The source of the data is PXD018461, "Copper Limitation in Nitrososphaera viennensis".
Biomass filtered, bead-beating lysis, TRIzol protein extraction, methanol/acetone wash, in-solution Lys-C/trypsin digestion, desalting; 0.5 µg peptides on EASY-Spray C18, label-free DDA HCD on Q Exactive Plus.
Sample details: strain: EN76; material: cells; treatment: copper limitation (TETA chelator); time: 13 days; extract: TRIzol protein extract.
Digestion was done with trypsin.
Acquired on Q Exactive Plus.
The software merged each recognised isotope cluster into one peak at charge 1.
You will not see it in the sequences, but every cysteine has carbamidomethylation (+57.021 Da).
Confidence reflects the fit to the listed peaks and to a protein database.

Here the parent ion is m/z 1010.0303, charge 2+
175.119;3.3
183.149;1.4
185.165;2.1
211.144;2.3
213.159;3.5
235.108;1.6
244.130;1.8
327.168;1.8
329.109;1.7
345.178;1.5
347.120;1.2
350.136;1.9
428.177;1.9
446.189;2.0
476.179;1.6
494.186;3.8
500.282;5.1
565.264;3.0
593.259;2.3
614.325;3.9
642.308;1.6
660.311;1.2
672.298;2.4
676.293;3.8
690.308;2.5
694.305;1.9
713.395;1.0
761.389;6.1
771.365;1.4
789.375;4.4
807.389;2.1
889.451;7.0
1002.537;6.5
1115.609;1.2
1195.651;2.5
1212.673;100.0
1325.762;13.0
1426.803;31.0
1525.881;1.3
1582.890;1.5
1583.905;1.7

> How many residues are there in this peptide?
Residue count: 18.

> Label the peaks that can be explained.
175.119 is y1, 500.282 is y4, 614.325 is y5, 761.389 is y6, 889.451 is y7, 1002.537 is y8, 1115.609 is y9, 1212.673 is y10, 1325.762 is y11, 1426.803 is y12, 1525.881 is y13, 1582.890 is y14, 235.108 is b2, 350.136 is b3, 494.186 is b5, 593.259 is b6, 694.305 is b7, 807.389 is b8, 1195.651 is y10-NH3, 476.179 is b5-H2O, 676.293 is b7-H2O, 789.375 is b8-H2O, 565.264 is a6, 183.149 is int(LP-CO), 211.144 is int(LP), 244.130 is int(SGV), 345.178 is int(SGVT), 347.120 is int(SDSG), 713.395 is int(PILQFN), 1583.905 is y14 M+1

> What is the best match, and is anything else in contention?
  FSDSGVTLPILQFNPVER (99%)

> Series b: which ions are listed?
b2, b3, b5, b6, b7 and b8.

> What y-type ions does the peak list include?
y1, y4, y5, y6, y7, y8, y9, y10, y11, y12, y13 and y14.